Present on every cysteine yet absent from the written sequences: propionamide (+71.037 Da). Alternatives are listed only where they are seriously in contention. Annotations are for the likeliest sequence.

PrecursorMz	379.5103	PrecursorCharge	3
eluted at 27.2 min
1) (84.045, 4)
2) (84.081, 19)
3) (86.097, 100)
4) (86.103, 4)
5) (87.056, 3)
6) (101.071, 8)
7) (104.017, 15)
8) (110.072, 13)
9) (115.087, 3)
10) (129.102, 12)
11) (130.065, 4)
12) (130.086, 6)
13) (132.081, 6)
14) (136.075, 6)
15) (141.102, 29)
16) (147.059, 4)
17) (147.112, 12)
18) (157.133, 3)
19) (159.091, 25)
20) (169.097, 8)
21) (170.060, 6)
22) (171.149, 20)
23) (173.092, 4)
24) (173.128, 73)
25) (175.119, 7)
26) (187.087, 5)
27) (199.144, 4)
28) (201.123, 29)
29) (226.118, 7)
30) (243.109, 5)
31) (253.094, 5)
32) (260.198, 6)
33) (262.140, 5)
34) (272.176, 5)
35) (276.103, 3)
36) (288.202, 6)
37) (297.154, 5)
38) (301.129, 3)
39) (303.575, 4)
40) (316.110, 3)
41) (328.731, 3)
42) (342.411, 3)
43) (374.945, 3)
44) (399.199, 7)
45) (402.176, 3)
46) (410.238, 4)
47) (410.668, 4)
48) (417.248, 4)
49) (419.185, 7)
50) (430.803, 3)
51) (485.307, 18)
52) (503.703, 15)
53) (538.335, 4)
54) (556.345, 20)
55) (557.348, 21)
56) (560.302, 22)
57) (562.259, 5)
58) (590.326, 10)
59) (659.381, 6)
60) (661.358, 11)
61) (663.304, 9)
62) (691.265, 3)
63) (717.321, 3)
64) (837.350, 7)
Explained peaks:
147.112 → y1 +K
262.140 → y2 +D
399.199 → y3 +H
562.259 → y4 +Y
663.304 → y5 +T
837.350 → y6 +C
419.185 → y6²⁺
129.102 → y1-H2O
130.086 → y1-NH3
410.668 → y6-NH3²⁺
503.703 → y7-NH3²⁺
272.176 → a2
402.176 → internal TYH
84.081 → imm. K-NH3
86.097 → imm. L/I
110.072 → imm. H
136.075 → imm. Y
159.091 → imm. W
Leading candidate: LWCTYHDK
Conf.: 0.99
Close rivals: none
Modifications: only the fixed ones
Molecular formula: C52H73N13O14S
Theoretical neutral mass: 1135.5121 Da
Error: -2.6 ppm
Cleavages seen: 6 of 7
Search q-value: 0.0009
Measured neutral mass: 1135.509 Da

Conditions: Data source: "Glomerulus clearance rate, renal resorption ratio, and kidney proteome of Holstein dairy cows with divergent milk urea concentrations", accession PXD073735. The sample was prepared from Bos taurus. Recorded for this sample: strain: German Holstein; material: kidney cortex and medulla; medium: total mixed ration, 15% crude protein. Digestion of the proteins employed trypsin. Which instrument? Q Exactive HF.